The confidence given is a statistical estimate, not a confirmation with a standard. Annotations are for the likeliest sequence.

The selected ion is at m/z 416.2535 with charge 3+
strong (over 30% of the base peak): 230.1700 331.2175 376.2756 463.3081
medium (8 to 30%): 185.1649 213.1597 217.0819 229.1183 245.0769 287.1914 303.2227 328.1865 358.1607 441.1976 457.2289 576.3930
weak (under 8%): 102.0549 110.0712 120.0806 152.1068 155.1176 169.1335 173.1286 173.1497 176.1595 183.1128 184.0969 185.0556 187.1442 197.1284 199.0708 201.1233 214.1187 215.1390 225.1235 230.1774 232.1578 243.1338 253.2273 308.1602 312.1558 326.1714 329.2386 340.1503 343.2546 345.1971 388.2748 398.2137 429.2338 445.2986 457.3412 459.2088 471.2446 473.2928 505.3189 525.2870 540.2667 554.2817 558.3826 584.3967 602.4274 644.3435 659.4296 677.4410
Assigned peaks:
m/z 102.0549: imm E
m/z 173.1286: int LS-CO
m/z 183.1128: int LS-H2O
m/z 185.1649: a2
m/z 187.1442: int LT-CO
m/z 197.1284: int LT-H2O
m/z 201.1233: int LS
m/z 213.1597: b2
m/z 215.1390: int LT
m/z 217.0819: int DE-CO
m/z 225.1235: int EL-H2O
m/z 229.1183: int LD
m/z 230.1700: cleaved tag
m/z 232.1578: y2^2
m/z 243.1338: int EL
m/z 245.0769: int DE
m/z 328.1865: b3
m/z 340.1503: int LDE-H2O
m/z 358.1607: int LDE
m/z 376.2756: y1
m/z 429.2338: a4
m/z 445.2986: y2-H2O
m/z 457.2289: b4
m/z 459.2088: int DELT
m/z 463.3081: y2
m/z 471.2446: int LDEL
m/z 558.3826: y3-H2O
m/z 576.3930: y3
m/z 659.4296: y4-H2O
m/z 677.4410: y4
ID: VLDELTLSK[TMT6plex]
Match confidence: 99%
Alternatives: none close
PTMs: a TMT 6/10/11-plex tag on K9
Elemental formula: C53[13C]4H100N11[15N]O18
Bonds covered: 7 of 8
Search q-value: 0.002
Taxon: Homo sapiens
Observed mass: 1245.739 Da

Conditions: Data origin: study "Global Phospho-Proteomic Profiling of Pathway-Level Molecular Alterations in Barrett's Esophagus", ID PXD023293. The sample originates from Homo sapiens. Experimental condition: material: esophageal biopsy; multiplexed: Barrett's esophagus, paired adjacent normal and non-Barrett's control biopsies. Digest: trypsin. Which instrument? Q Exactive HF-X. Fragment peaks have been charge-reduced to 1+ wherever their charge could be determined.